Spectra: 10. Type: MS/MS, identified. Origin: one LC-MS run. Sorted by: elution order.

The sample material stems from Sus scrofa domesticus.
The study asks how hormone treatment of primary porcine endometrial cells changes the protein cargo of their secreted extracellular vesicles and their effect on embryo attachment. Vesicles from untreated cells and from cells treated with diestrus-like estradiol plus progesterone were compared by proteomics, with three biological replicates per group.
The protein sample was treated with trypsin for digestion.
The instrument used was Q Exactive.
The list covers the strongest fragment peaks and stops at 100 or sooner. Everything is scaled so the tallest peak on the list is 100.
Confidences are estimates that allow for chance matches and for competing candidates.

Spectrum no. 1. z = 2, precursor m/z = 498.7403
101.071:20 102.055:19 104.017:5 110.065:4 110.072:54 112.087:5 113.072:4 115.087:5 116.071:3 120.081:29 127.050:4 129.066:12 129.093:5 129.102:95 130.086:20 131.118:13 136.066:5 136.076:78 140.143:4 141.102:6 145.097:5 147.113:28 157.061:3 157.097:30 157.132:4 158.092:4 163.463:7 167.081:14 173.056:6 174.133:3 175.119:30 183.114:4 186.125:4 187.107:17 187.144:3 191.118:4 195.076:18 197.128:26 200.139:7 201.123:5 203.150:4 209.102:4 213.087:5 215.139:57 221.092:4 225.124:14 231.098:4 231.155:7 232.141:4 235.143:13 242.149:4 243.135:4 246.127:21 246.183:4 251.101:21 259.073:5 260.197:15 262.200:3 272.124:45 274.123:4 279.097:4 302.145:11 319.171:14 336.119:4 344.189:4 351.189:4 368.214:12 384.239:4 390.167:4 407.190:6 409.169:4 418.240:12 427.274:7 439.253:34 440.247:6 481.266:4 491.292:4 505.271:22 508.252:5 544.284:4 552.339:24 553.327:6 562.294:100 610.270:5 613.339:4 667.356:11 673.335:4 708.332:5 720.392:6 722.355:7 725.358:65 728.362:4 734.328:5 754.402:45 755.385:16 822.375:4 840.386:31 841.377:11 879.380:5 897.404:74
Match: VGDYGSVSGR (0.99)
Elemental formula: C41H65N13O16
Backbone bonds with an ion: 9 of 9
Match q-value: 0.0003
Measured neutral mass: 995.466 Da
Labelled peaks:
112.087  imm R-17
129.102  a2
136.076  imm Y
157.097  b2
158.092  y1-17
173.056  int(GD)
175.119  y1
187.107  int(SV)
221.092  int(YG)
232.141  y2
251.101  int(DY-28)
272.124  b3
279.097  int(DY)
302.145  y3-17
319.171  y3
336.119  int(GDY)
407.190  int(YGSV)
418.240  y4
505.271  y5
544.284  y6-18
562.294  y6
708.332  y7-17
725.358  y7
840.386  y8
897.404  y9

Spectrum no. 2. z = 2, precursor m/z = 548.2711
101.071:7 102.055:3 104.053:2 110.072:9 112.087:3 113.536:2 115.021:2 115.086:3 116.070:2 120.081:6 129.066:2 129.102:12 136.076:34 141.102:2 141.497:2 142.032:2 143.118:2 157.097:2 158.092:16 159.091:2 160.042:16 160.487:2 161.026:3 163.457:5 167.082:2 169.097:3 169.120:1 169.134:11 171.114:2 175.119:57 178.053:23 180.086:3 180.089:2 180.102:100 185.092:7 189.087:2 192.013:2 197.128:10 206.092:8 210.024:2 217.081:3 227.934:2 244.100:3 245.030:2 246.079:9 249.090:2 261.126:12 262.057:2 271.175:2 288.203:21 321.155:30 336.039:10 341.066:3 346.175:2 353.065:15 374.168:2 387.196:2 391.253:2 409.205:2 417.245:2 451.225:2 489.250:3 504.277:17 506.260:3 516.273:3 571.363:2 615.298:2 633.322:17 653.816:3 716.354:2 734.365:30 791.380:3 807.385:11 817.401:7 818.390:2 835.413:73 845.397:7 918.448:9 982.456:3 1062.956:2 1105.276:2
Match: LM(+15.99)TTESEIR (0.99)
Elemental formula: C44H78N12O18S
Backbone bonds with an ion: 8 of 8
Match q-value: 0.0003
Protein's organism: Sus scrofa
Measured neutral mass: 1094.528 Da
Labelled peaks:
102.055  imm E
104.053  imm M
112.087  imm R-17
158.092  y1-17
175.119  y1
197.128  b2-64
261.126  b2
271.175  y2-17
288.203  y2
409.205  y7-18(2+)
417.245  y3
504.277  y4
516.273  precursor-64(2+)
615.298  b6-64
633.322  y5
716.354  y6-18
734.365  y6
817.401  y7-18
818.390  y7-17
835.413  y7
918.448  y8-64
982.456  y8

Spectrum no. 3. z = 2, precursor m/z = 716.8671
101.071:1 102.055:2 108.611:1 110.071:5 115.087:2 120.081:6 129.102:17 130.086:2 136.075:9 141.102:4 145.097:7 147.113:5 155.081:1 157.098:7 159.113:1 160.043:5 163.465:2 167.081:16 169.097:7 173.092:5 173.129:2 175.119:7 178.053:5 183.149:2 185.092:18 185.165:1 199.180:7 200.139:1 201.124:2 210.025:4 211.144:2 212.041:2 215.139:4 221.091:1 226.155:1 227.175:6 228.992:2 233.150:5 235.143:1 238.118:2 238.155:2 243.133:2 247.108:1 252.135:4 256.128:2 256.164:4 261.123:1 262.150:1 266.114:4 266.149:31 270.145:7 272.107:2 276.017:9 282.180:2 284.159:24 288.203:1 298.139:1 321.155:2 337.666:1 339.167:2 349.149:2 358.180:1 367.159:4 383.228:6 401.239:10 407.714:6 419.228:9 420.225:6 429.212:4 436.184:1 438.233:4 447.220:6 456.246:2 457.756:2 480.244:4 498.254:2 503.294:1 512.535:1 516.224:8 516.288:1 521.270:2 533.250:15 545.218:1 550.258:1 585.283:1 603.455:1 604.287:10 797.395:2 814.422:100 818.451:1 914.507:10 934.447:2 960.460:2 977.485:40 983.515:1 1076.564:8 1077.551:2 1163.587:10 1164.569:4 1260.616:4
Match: TAPSVYPLAPC[+71.0371]SR (0.90)
Measured neutral mass: 1431.720 Da
Labelled peaks:
136.075  imm Y
141.102  int(AP-28)
145.097  a2
155.081  b2-18
157.098  int(PS-28)
167.081  int(PS-18)
169.097  int(AP)
173.092  b2
175.119  y1
183.149  int(PL-28)
185.092  int(PS)
211.144  int(PL)
238.118  int(APS-18)
252.135  b3-18
256.128  int(APS)
261.123  int(YP)
262.150  y2
266.149  int(PSV-18)
270.145  b3
272.107  int(PC[+71.0371])
282.180  int(PLA)
284.159  int(PSV)
339.167  b4-18
407.714  y7(2+)
438.233  b5-18
447.220  int(PSVY)
456.246  b5
480.244  y8-18(2+)
516.224  y4-17
533.250  y4
604.287  y5
797.395  y7-17
814.422  y7
960.460  y8-17
977.485  y8
1076.564  y9
1163.587  y10

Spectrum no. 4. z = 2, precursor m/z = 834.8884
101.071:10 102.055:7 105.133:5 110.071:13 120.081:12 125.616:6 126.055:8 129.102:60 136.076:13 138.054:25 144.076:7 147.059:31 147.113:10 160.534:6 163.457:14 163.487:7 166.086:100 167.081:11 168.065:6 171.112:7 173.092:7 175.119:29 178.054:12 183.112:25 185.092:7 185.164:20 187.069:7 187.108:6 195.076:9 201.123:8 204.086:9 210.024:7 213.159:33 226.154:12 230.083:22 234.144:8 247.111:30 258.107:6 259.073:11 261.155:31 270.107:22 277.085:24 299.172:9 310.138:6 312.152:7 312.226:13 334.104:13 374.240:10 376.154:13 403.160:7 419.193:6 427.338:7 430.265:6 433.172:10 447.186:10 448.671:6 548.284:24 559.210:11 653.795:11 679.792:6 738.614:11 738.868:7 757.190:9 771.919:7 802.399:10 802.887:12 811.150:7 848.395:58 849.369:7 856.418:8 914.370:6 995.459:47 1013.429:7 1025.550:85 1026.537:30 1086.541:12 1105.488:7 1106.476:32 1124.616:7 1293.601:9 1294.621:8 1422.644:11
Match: VM[+15.9949]EGLQFGNEC[+71.0371]LNK (0.90)
Measured neutral mass: 1667.762 Da
Labelled peaks:
101.071  imm Q
102.055  imm E
120.081  imm F
129.102  y1-18
147.113  y1
183.112  b2-64
247.111  b2
261.155  y2
299.172  int(GLQ)
312.152  b3-64
334.104  int(M[+15.9949]EG)
374.240  y3
376.154  b3
433.172  b4
447.186  int(M[+15.9949]EGL)
548.284  y4
802.887  precursor-64(2+)
848.395  y7
995.459  y8
1105.488  y9-18
1106.476  y9-17
1293.601  y11
1422.644  y12

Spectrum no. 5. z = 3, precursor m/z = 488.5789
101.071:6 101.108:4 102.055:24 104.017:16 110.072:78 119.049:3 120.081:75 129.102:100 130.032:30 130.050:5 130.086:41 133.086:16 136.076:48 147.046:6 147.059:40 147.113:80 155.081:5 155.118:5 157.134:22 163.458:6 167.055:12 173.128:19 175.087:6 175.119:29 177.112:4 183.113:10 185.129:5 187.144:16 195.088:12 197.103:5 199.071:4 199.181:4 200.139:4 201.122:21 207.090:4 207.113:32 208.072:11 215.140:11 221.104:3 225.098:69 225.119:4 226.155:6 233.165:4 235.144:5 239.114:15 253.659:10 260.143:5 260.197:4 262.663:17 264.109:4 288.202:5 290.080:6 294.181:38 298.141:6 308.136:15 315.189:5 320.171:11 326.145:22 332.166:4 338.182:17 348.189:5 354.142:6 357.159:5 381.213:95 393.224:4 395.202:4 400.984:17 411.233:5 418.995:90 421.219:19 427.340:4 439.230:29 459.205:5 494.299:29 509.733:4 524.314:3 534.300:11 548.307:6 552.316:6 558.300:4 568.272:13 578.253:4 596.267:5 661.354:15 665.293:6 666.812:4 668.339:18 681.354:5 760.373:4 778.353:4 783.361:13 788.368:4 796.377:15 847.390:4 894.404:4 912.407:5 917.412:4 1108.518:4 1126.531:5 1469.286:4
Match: ISHTLEDC[+71.0371]ISFK (0.90)
Measured neutral mass: 1462.715 Da
Labelled peaks:
101.108  imm K
102.055  imm E
110.072  imm H
120.081  imm F
129.102  y1-18
130.086  y1-17
147.113  y1
173.128  a2
183.113  b2-18
187.144  int(TL-28)
197.103  int(SH-28)
201.122  b2
215.140  int(TL)
221.104  int(HT-18)
225.098  int(SH)
239.114  int(HT)
290.080  int(DC[+71.0371])
294.181  y2
308.136  int(SHT-18)
320.171  b3-18
326.145  int(SHT)
338.182  b3
348.189  int(ISF)
381.213  y3
411.233  a4
421.219  b4-18
439.230  b4
459.205  int(TLED)
494.299  y4
524.314  a5
534.300  b5-18
552.316  b5
666.812  y11-18(2+)
668.339  y5
681.354  b6
783.361  y6
796.377  b7
894.404  y7-18
912.407  y7
1108.518  y9-18
1126.531  y9

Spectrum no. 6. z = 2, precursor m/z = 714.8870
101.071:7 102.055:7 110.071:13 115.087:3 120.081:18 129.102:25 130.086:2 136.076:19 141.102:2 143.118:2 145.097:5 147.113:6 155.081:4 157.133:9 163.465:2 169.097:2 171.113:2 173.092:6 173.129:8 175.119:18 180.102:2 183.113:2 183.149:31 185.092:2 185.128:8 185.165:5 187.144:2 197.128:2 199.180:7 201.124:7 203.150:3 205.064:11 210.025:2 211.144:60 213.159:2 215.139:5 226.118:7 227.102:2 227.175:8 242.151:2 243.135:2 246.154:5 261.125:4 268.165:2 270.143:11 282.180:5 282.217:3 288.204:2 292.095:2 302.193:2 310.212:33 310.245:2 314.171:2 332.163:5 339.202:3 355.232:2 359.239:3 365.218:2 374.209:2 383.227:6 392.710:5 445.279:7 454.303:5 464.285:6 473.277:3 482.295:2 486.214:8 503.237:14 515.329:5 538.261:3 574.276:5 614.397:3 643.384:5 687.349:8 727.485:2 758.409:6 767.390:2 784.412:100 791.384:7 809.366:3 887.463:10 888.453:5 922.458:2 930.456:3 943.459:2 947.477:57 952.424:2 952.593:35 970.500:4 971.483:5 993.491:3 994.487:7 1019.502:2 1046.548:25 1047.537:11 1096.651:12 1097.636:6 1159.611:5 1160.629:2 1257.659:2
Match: TAPLVYPLAPC[+71.0371]GR (0.90)
Protein's organism: Sus scrofa
Measured neutral mass: 1427.759 Da
Labelled peaks:
136.076  imm Y
145.097  a2
155.081  b2-18
173.092  b2
175.119  y1
242.151  a3
270.143  b3
282.180  int(APL)
310.212  int(PLV)
355.232  a4
365.218  b4-18
374.209  int(YPL)
383.227  b4
392.710  y7(2+)
454.303  a5
464.285  b5-18
473.277  int(PLVY)
482.295  b5
486.214  y4-17
503.237  y4
574.276  y5
767.390  y7-17
784.412  y7
930.456  y8-17
947.477  y8
1046.548  y9

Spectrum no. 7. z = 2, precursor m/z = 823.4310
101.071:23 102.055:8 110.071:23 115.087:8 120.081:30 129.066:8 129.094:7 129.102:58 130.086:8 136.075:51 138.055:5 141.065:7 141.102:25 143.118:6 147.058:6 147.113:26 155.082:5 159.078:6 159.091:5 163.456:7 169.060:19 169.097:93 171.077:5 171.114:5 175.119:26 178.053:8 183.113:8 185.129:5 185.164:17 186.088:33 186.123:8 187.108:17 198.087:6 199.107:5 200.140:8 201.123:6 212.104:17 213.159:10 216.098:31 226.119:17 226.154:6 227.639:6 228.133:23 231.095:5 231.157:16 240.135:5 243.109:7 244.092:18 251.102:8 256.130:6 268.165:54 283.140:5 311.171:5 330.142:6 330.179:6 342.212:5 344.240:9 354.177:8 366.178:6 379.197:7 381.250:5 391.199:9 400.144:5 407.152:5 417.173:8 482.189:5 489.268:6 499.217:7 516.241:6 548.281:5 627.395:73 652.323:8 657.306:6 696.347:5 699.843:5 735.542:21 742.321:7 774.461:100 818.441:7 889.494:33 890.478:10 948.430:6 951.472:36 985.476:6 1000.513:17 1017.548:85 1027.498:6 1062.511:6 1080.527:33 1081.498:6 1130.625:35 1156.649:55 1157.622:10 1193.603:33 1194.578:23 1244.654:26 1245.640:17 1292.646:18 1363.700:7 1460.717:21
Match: GQPAVIEGELYNEVK (0.90)
Elemental formula: C73H116N18O25
Backbone bonds with an ion: 9 of 14
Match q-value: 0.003
Protein's organism: Sus scrofa
Measured neutral mass: 1644.847 Da
Labelled peaks:
101.071  imm Q
102.055  imm E
129.102  y1-18
130.086  y1-17
136.075  imm Y
147.113  y1
169.060  b2-17
186.088  b2
283.140  b3
354.177  b4
489.268  y4
652.323  y5
951.472  y8
1062.511  y9-18
1080.527  y9
1193.603  y10
1363.700  y12

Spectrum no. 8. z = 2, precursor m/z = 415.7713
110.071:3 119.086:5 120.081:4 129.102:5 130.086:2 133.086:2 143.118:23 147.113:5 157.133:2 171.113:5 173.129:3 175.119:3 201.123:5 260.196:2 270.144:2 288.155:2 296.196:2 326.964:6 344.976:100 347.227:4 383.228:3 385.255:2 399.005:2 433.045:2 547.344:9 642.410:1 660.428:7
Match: GLLSLSLK (0.98)
Elemental formula: C38H71N9O11
Backbone bonds with an ion: 5 of 7
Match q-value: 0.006
Protein's organism: Sus scrofa
Measured neutral mass: 829.528 Da
Labelled peaks:
129.102  y1-18
130.086  y1-17
143.118  a2
147.113  y1
171.113  b2
260.196  y2
270.144  int(SLS-18)
288.155  int(SLS)
347.227  y3
547.344  y5
660.428  y6

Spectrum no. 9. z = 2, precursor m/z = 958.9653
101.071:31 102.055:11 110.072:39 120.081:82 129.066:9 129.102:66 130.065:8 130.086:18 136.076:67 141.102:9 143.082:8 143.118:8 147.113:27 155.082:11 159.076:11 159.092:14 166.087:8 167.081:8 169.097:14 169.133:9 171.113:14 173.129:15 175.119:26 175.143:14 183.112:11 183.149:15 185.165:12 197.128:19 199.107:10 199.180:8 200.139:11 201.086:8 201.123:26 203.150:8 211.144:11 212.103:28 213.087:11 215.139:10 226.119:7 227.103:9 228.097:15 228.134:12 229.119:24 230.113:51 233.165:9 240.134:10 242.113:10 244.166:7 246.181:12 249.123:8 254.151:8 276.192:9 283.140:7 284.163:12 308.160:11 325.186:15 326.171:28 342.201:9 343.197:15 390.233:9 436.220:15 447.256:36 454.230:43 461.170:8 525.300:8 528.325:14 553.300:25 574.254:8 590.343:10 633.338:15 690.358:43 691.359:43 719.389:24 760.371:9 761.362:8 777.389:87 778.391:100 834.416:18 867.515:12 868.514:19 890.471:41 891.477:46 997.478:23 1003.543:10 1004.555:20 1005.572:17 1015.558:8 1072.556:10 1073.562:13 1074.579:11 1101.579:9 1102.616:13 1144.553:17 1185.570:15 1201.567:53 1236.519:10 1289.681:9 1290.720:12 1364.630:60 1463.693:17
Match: [-17.0265]-QITQVYGFYDEC[+71.0371]LRK (0.90)
Measured neutral mass: 1915.916 Da
Labelled peaks:
101.071  imm Q
102.055  imm E
120.081  imm F
129.102  y1-18
130.086  y1-17
136.076  imm Y
147.113  y1
197.128  a2
308.160  b3-18
325.186  int(ITQ-18)
326.171  b3
343.197  int(ITQ)
436.220  b4-18
454.230  b4
525.300  a5
553.300  b5
590.343  y4
719.389  y5
834.416  y6
997.478  y7
1144.553  y8
1201.567  y9
1364.630  y10
1463.693  y11

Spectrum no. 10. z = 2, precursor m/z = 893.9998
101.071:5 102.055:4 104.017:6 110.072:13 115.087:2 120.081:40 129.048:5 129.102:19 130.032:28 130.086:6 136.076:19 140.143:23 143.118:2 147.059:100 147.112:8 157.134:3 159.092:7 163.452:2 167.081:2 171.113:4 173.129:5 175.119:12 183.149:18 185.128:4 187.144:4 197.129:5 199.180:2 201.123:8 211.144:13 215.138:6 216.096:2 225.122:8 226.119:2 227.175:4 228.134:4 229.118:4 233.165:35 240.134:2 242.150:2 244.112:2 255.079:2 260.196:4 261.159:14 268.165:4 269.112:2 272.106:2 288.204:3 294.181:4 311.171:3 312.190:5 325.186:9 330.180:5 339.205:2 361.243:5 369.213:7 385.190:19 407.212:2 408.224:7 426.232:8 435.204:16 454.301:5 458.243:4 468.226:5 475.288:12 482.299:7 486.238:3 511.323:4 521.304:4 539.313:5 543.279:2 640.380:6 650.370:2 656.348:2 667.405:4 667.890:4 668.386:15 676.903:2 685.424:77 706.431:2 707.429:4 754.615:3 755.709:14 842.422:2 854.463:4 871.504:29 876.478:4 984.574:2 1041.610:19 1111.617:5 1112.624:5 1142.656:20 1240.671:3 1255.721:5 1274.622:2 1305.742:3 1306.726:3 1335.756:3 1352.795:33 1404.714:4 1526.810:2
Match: FIC[+71.0371]PLTGLWPINTLK (0.90)
Measured neutral mass: 1785.985 Da
Labelled peaks:
120.081  imm F
129.102  y1-18
130.086  y1-17
143.118  int(GL-28)
147.112  y1
159.092  imm W
171.113  int(GL)
183.149  int(PL-28)
187.144  int(LT-28)
197.129  int(LT-18)
211.144  int(PL)
215.138  int(LT)
216.096  int(NT)
228.134  int(IN)
233.165  a2
244.112  int(C[+71.0371]P-28)
260.196  y2
261.159  b2
272.106  int(C[+71.0371]P)
294.181  int(PLT-18)
312.190  int(PLT)
325.186  int(PIN)
361.243  y3
369.213  int(PLTG)
385.190  int(IC[+71.0371]P)
407.212  a3
426.232  int(PINT)
435.204  b3
475.288  y4
482.299  int(PLTGL)
486.238  int(C[+71.0371]PLT)
521.304  y9(2+)
667.405  y6-18
667.890  y12-18(2+)
676.903  y12(2+)
685.424  y6
871.504  y7
984.574  y8
1041.610  y9
1142.656  y10
1335.756  y12-17
1352.795  y12